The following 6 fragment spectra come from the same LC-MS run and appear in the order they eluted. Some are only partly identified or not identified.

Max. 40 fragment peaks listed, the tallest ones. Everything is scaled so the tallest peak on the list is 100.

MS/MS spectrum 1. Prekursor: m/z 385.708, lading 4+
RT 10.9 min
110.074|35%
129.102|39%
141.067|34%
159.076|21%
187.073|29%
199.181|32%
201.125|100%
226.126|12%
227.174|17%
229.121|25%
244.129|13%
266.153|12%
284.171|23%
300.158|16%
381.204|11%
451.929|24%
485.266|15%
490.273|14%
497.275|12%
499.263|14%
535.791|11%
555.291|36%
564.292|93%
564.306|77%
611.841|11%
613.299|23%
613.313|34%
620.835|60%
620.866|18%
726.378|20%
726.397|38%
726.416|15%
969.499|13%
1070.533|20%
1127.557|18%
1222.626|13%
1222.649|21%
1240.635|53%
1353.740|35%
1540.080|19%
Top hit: ADILGTDKINSGAHK
Certainty: 0.99
Cleavages seen: 10 of 14; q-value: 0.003; Protein: Apolipoprotein B-100 (APOB, P04114); Order not fixed by the main ion series: D7-K8, S11-A13, H14-K15
Annotation:
110.07 H immonium
129.10 y(1)-H2O
159.08 a(2)
187.07 b(2)
199.18 int IL-CO
201.13 int DI-CO
227.17 int IL
229.12 int DI
244.13 int DK
284.17 y(2)
300.16 b(3)
381.20 p-H2O⁴⁺
451.93 y(13)³⁺
485.27 y(9)²⁺
490.27 y(14)³⁺
499.26 y(5)
535.79 y(10)²⁺
555.29 y(11)-H2O²⁺
564.29 y(11)²⁺
611.84 y(12)-H2O²⁺
613.30 y(6)
620.84 y(12)²⁺
726.38 y(14)-NH3²⁺
726.40 y(7)
969.50 y(9)
1070.53 y(10)
1127.56 y(11)
1222.65 y(12)-H2O
1240.64 y(12)
1353.74 y(13)

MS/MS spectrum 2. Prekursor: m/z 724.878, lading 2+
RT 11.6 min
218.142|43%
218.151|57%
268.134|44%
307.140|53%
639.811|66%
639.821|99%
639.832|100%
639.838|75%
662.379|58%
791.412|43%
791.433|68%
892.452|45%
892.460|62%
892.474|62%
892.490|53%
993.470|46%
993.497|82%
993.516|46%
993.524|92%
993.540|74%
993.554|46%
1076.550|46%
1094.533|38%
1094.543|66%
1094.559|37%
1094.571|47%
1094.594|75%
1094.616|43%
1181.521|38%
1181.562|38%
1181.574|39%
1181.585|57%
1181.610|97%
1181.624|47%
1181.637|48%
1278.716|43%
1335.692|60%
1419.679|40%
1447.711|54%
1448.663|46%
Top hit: IGPSTTTETETIAK
Certainty: 0.99
Cleavages seen: 9 of 13; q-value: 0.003; Protein: Vacuolar protein sorting-associated protein 26A (VPS26A, O75436); Order not fixed by the main ion series: T9-I12, A13-K14
Annotation:
218.15 y(2)
639.82 y(12)²⁺
662.38 y(6)
791.41 y(7)
892.46 y(8)
993.52 y(9)
1076.55 y(10)-H2O
1094.56 y(10)
1181.59 y(11)
1335.69 y(13)

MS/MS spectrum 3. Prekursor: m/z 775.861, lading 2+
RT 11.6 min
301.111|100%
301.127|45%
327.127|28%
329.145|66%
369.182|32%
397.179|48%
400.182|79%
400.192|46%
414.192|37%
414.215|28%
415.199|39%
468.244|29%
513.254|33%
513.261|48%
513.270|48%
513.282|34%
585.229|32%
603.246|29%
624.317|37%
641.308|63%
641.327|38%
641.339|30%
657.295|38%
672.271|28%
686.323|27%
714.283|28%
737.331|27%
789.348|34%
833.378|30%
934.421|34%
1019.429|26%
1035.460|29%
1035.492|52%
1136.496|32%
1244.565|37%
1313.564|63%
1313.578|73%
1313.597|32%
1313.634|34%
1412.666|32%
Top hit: TGQQTTTFTGHTGDV
Certainty: 0.90
Cleavages seen: 5 of 14; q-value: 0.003; Protein: Guanine nucleotide-binding protein G(I)/G(S)/G(T) subunit beta-1 (GNB1, P62873); Order not fixed by the main ion series: T1-Q4, T9-V15
Annotation:
397.18 b(4)-H2O
415.20 b(4)
686.32 y(7)
833.38 y(8)
934.42 y(9)
1035.46 y(10)
1136.50 y(11)
1244.57 b(12)-NH3

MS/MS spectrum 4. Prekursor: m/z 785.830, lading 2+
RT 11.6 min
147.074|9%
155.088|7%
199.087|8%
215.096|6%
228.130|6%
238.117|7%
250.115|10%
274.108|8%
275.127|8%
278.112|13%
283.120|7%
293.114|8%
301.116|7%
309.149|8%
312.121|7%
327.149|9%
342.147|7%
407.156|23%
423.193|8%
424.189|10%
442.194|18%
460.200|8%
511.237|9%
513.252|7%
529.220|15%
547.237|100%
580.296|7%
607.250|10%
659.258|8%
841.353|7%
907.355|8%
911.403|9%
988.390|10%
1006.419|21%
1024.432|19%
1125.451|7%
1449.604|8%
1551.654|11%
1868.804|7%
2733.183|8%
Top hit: NYEAESSSGVPGTADS
Certainty: 0.90
Cleavages seen: 4 of 15; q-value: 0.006; Protein: Apolipoprotein B-100 (APOB, P04114); Order not fixed by the main ion series: N1-Y2, A4-E5, S6-V10, P11-S16
Annotation:
250.12 a(2)
274.11 y(3)-H2O
278.11 b(2)
293.11 int YE
407.16 b(3)
442.19 int PGTAD
460.20 b(4)-H2O
529.22 y(6)-H2O
547.24 y(6)
607.25 b(5)
907.36 b(9)-H2O
1006.42 b(10)-H2O
1024.43 b(10)

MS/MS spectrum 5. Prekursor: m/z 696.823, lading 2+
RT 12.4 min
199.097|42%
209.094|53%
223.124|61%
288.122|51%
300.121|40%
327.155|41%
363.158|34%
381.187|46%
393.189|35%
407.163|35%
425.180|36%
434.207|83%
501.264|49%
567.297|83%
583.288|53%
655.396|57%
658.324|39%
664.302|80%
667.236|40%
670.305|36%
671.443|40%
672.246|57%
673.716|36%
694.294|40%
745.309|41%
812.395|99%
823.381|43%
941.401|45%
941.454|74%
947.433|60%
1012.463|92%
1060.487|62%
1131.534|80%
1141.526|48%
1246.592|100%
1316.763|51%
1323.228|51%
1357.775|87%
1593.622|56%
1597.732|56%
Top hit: [Gln->pyro-Glu]-QPATAETQHIADQ
Certainty: 0.99
Cleavages seen: 9 of 12; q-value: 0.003; Protein: Cystatin-B (CSTB, P04080); Order not fixed by the main ion series: Q1-P2, A3-T4, T7-Q8
Annotation:
209.09 b(2)
363.16 b(4)-H2O
381.19 b(4)
434.21 b(5)-H2O
583.29 y(5)
664.30 b(7)-H2O
694.29 y(6)-NH3
812.40 y(7)
941.45 y(8)
947.43 b(9)
1012.46 y(9)
1060.49 b(10)
1131.53 b(11)
1246.59 b(12)

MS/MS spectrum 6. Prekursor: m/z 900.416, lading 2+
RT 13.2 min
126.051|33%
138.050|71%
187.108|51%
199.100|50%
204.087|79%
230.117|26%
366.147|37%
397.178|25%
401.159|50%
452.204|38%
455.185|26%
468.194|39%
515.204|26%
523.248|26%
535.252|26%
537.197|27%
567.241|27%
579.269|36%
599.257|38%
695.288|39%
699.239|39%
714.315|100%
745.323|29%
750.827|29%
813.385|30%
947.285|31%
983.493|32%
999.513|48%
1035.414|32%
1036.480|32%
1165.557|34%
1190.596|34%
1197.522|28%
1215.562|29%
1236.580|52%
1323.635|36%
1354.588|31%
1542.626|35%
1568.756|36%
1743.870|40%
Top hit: TPAEGEEPSTSGTQQLPA
Certainty: 0.60
Annotation:
187.11 y(2)
199.10 b(2)
567.24 b(6)-H2O
714.32 b(7)
1215.56 y(12)
1354.59 b(14)-H2O

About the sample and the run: The sample analysed here came from Homo sapiens. Sample details: run type: fraction series; strain: IHW09052; material: HLA-homozygous B lymphoblastoid cells; medium: RPMI with 15% fetal bovine serum and sodium pyruvate; extract: HLA-DQ-bound peptides (SPVL3 antibody affinity eluate); fraction: RP-HPLC fraction 17. Was there a digestion step? No, the peptides were measured without protease treatment. These spectra were measured on TripleTOF 5600.